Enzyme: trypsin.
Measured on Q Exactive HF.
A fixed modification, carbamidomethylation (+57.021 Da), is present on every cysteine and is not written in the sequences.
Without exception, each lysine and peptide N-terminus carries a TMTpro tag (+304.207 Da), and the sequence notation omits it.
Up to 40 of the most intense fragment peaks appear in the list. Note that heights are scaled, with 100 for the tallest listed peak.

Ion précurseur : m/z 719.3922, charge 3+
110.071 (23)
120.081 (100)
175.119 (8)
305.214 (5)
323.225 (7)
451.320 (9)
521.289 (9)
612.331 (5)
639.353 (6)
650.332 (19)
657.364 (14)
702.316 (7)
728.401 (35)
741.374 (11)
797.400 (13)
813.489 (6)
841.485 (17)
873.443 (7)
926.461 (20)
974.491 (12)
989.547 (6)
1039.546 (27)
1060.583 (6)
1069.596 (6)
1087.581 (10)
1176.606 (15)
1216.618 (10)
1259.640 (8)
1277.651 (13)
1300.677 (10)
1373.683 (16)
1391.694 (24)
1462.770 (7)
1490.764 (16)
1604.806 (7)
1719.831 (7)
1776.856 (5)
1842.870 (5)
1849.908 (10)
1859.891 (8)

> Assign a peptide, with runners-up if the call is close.
HSQALVELTEQLEQAR [99%]

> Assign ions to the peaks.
{"b4": 728.40, "immonium H": 110.07, "b5": 841.49, "b3": 657.36, "y8": 974.49, "y9": 1087.58, "y10": 1216.62, "y1": 175.12, "y7": 873.44, "b7": 1069.60, "b3-H2O": 639.35, "a5": 813.49, "tag ion": 305.21}

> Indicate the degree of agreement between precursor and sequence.
Using the theoretical m/z of 719.3925, one obtains an error of -0.5 ppm.

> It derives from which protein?
Myosin heavy chain 14 (Myh14, A0A8I6A9A3), residues 1263 to 1278.

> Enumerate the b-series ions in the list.
b3, b4, b5 and b7.